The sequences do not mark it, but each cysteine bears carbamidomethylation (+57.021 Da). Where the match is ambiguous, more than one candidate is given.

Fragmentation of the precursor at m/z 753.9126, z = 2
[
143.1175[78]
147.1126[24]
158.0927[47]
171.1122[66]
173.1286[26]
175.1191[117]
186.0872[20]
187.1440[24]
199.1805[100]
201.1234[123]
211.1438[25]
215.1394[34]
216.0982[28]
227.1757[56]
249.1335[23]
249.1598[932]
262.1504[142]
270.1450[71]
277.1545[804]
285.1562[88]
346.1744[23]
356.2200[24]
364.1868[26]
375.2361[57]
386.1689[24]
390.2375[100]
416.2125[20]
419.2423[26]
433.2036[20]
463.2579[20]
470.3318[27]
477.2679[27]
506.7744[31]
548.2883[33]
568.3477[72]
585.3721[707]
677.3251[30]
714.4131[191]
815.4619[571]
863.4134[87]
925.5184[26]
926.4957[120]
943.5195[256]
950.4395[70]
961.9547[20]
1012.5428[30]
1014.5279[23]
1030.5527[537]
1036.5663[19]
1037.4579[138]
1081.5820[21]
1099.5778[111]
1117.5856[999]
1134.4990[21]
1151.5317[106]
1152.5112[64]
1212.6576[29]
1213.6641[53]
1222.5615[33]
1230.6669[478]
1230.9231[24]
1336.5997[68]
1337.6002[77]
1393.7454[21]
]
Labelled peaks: 175.1191 is y1, 262.1504 is y2, 375.2361 is y3, 585.3721 is y5, 714.4131 is y6, 815.4619 is y7, 943.5195 is y8, 1030.5527 is y9, 1117.5856 is y10, 1230.6669 is y11, 277.1545 is b2, 390.2375 is b3, 477.2679 is b4, 158.0927 is y1-17, 568.3477 is y5-17, 925.5184 is y8-18, 926.4957 is y8-17, 463.2579 is y8-18^2, 1012.5428 is y9-18, 506.7744 is y9-18^2, 1099.5778 is y10-18, 1212.6576 is y11-18, 249.1598 is a2, 173.1286 is int LS-28, 199.1805 is int LL-28, 201.1234 is int LS, 211.1438 is int PL, 216.0982 is int SQ, 227.1757 is int LL, 346.1744 is int YLS-18, 364.1868 is int YLS, 416.2125 is int LSSQ
Top hit: LYLSSQTEPLLSR
Confidence: almost certain, 99%
PTMs: none | Formula: C67H111N17O22 | Theoretical neutral mass: 1505.8090 Da | Precursor error: +1.1 ppm | Matched intensity: 82% | Bond coverage: 10 of 12 | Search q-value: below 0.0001 | Observed mass: 1505.811 Da

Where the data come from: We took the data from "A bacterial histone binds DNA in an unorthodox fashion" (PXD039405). Experimental condition: organism: Bdellovibrio bacteriovorus; material: cells; extract: whole cell extract; method: Q Exactive, HCD, 120 min gradient. Proteolysis was carried out with trypsin. Fragmentation | HCD.